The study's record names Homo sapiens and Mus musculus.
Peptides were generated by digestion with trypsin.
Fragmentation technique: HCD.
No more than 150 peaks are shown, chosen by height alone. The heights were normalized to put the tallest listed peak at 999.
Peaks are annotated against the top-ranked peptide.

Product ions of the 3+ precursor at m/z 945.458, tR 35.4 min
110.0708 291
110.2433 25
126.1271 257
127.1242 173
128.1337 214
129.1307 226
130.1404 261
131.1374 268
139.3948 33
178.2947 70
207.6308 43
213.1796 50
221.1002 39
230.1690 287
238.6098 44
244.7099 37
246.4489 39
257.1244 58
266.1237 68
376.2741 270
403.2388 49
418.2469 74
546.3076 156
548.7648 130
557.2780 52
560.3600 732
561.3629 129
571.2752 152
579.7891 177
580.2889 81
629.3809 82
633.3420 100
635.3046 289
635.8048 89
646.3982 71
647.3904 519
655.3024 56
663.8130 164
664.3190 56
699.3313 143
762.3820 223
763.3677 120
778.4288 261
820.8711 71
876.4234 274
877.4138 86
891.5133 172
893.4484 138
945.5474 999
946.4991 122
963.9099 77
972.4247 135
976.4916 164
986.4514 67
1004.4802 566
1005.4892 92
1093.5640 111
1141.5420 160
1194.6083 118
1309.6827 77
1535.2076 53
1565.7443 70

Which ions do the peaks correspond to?
110.07 -> Imm-H; 126.13 -> reporter ion; 127.12 -> reporter ion; 128.13 -> reporter ion; 129.13 -> reporter ion; 130.14 -> reporter ion; 131.14 -> reporter ion; 230.17 -> tag ion; 257.12 -> int(QGA); 266.12 -> int(QH); 376.27 -> y1; 418.25 -> b2; 546.31 -> b3; 560.36 -> y3; 561.36 -> y3+i; 571.28 -> b8^2; 629.38 -> y4-H2O; 633.34 -> b4; 635.30 -> b9^2; 635.80 -> b9^2+i; 647.39 -> y4; 655.30 -> b10-NH3^2; 663.81 -> b10^2; 664.32 -> b10^2+i; 699.33 -> b11^2; 762.38 -> b5; 763.37 -> b12^2; 778.43 -> y5; 820.87 -> b13^2; 876.42 -> b6; 891.51 -> y6; 963.91 -> b16-NH3^2; 972.42 -> b16^2; 976.49 -> a7; 1004.48 -> b7; 1005.49 -> b7+i; 1093.56 -> y8; 1141.54 -> b8; 1194.61 -> y9; 1565.74 -> y13

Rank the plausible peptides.
(+229.16)-STQSENQHQGAQDTSDLMSPSK(+229.16), probability 99%

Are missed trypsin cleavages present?
Zero.

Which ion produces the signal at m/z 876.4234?
m/z 876.4234 = b6; the first 6 residues (STQSEN), charge 1+.

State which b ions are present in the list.
b2, b3, b4, b5, b6, b7, b8, b9, b10, b11, b12, b13 and b16.